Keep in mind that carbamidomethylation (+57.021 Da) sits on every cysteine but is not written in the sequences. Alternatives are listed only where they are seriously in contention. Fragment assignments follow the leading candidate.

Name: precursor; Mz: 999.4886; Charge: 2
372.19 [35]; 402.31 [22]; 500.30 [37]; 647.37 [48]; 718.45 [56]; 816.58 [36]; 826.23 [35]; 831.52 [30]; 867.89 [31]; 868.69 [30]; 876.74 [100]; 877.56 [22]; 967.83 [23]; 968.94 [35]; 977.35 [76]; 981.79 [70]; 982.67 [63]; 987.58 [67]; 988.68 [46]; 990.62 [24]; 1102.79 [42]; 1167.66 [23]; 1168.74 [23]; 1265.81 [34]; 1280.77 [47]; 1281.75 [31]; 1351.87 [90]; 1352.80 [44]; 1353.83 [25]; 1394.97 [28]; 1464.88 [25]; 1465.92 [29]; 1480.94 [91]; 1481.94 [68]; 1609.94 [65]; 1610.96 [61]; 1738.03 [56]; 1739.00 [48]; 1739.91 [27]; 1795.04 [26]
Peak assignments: no assignments
Sequences that fit: unidentified
Measured neutral mass: 1996.963 Da

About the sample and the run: organism=Bacillus subtilis subsp. subtilis str. 168. Sample conditions: strain: 168 trp+; material: cells (intracellular proteins); extract: Lys-C digest; method: LTQ Orbitrap Elite, CID. Frag. method: CID. The fragment scans are low resolution (about ±0.5 m/z).